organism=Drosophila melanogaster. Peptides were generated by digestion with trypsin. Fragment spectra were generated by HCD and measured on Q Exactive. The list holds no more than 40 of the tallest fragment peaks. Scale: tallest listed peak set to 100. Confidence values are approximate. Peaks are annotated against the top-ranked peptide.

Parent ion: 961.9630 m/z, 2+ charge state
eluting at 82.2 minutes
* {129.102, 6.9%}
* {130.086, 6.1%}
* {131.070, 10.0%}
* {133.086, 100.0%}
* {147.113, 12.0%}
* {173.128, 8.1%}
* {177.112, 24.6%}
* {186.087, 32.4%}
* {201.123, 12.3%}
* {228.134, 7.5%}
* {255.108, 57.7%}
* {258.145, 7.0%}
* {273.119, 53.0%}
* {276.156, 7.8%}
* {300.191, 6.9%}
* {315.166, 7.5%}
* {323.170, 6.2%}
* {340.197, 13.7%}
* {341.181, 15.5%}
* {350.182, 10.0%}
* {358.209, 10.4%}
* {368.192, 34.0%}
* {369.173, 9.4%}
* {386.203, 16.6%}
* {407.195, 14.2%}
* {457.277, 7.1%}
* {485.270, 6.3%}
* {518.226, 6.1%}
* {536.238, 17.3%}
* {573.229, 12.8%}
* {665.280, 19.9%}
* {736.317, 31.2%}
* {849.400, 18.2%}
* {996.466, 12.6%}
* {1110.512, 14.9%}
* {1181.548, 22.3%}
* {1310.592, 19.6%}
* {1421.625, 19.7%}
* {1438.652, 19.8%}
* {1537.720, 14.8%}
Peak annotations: 147.113 y1 +K; 276.156 y2 +E; 407.195 y3 +M; 536.238 y4 +E; 665.280 y5 +E; 736.317 y6 +A; 849.400 y7 +L; 996.466 y8 +F; 1110.512 y9 +N; 1181.548 y10 +A; 1310.592 y11 +E; 1438.652 y12 +Q; 1537.720 y13 +V; 186.087 b2 +AN; 273.119 b3 +S; 386.203 b4 +L; 485.270 b5 +V; 129.102 y1-H2O; 130.086 y1-NH3; 258.145 y2-H2O; 518.226 y4-H2O; 1421.625 y12-NH3; 255.108 b3-H2O; 368.192 b4-H2O; 369.173 b4-NH3; 358.209 a4; 457.277 a5; 173.128 int(SL-CO); 201.123 int(SL); 228.134 int(VQ); 300.191 int(SLV); 315.166 int(NSL)
Ranking:
#1 ANSLVQEANFLAEEMEK: 0.99
Chemical formula: C82H131N21O30S
Theoretical neutral mass: 1921.9091 Da
Precursor error: +1.2 ppm